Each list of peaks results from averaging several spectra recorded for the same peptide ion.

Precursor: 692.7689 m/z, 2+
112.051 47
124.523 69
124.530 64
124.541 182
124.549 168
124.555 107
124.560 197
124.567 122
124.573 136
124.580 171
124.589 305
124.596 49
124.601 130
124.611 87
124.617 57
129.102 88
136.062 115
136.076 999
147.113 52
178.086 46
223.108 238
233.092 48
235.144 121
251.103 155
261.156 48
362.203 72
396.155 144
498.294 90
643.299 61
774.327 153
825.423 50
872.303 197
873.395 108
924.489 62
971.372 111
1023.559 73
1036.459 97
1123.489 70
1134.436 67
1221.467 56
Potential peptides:
1) YSYVDENGET[+79.9663]K [99%]
Molecular formula: C56H82N13O26P
Calculated mass: 1383.5232 Da
Matched intensity: 50%
Bond coverage: 5 of 10
Organism: Escherichia coli
Residues the ladder does not order: D5-T10
Peak annotations: [(129.102, "y1-H2O"), (136.076, "imm Y"), (147.113, "y1"), (223.108, "a2"), (233.092, "b2-H2O"), (251.103, "b2"), (396.155, "b3-H2O"), (774.327, "y7-H3PO4"), (872.303, "y7"), (873.395, "y8-H3PO4"), (971.372, "y8"), (1036.459, "y9-H3PO4"), (1123.489, "y10-H3PO4"), (1134.436, "y9"), (1221.467, "y10")]

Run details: The sample was obtained from Escherichia coli. Fragmentation: HCD.